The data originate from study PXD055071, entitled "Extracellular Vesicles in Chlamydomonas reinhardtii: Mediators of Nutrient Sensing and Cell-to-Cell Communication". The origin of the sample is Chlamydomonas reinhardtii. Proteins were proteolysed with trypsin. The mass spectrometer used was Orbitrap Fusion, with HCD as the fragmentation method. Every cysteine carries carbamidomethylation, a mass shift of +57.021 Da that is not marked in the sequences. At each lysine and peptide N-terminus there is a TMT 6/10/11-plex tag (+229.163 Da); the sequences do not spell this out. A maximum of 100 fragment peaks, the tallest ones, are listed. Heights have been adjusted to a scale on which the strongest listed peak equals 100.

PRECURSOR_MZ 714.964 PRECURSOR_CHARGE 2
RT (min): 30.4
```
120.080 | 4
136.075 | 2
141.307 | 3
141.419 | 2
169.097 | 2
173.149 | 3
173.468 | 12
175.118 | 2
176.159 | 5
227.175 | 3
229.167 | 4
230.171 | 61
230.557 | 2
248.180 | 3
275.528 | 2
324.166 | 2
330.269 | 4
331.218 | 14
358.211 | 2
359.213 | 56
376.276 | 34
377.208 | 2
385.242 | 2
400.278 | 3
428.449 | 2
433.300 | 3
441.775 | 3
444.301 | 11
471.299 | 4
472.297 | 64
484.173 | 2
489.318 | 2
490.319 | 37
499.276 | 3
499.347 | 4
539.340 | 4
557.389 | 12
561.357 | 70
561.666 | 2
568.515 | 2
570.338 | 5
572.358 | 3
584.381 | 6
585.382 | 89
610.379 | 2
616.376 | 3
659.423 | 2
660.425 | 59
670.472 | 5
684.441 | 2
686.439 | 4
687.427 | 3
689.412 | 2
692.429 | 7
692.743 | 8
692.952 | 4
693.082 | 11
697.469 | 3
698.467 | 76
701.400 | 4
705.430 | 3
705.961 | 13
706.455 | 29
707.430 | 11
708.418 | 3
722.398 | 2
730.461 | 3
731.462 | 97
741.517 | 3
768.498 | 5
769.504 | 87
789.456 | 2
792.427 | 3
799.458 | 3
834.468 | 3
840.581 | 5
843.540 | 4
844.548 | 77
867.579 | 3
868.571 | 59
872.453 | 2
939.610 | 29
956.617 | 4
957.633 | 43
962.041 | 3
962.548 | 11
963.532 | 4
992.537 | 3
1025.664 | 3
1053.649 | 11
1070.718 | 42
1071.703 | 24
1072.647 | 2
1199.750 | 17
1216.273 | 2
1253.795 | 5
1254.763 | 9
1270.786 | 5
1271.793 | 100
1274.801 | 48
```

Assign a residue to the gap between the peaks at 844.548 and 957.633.
Peak-to-peak difference 113.085; matches leucine or isoleucine (L/I), residue mass 113.084.

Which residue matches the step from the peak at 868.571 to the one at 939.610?
The difference is 71.039, which corresponds to alanine (A), residue mass 71.037.

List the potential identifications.
ELLLAVANK - very high, 99%

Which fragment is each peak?
227.18 internal LL
230.17 whole tag
331.22 a1
359.21 b1
376.28 y1
444.30 a2
472.30 b2
490.32 y2
557.39 a3
561.36 y3
585.38 b3
660.43 y4
670.47 a4
698.47 b4
705.96 p-H2O++
706.46 p-NH3++
731.46 y5
769.50 b5
840.58 a6
844.55 y6
868.57 b6
939.61 b7
957.63 y7
1025.66 a8
1053.65 b8
1070.72 y8

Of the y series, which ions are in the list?
y1, y2, y3, y4, y5, y6, y7 and y8.